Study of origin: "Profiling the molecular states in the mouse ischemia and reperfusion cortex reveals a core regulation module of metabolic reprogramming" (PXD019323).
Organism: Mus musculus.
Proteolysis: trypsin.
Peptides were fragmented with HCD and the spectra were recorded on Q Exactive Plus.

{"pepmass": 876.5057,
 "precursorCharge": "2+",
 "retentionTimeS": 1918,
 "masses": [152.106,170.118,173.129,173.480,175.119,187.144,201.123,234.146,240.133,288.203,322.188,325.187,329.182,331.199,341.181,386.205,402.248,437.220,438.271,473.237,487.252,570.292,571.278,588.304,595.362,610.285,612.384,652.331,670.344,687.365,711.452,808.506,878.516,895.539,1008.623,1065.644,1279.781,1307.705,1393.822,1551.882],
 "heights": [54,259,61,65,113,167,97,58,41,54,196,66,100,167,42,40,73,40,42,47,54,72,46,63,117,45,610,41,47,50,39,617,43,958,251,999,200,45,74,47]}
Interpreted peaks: 175.12 -> y1 | 288.20 -> y2 | 402.25 -> y3 | 612.38 -> y5 | 711.45 -> y6 | 808.51 -> y7 | 895.54 -> y8 | 1008.62 -> y9 | 1065.64 -> y10 | 1279.78 -> y11 | 1393.82 -> y12 | 1551.88 -> y14 | 201.12 -> b2 | 473.24 -> b5 | 687.37 -> b6 | 595.36 -> y5-NH3 | 878.52 -> y8-NH3 | 240.13 -> b3-H2O | 341.18 -> b4-H2O | 670.34 -> b6-NH3 | 173.13 -> a2 | 325.19 -> int(PIN) | 329.18 -> int(NK[hydroxyisobutyryl]) | 386.21 -> int(NK[hydroxyisobutyryl]G) | 438.27 -> int(PINL) | 487.25 -> int(GTNK[hydroxyisobutyryl])
Best match: VTGTNK[hydroxyisobutyryl]GISPVPINLR
Assignment confidence: 90%
Runners-up: none in contention
Modifications: hydroxyisobutyrylation on K6
Explained intensity: 79%
Neutral mass: 1750.997 Da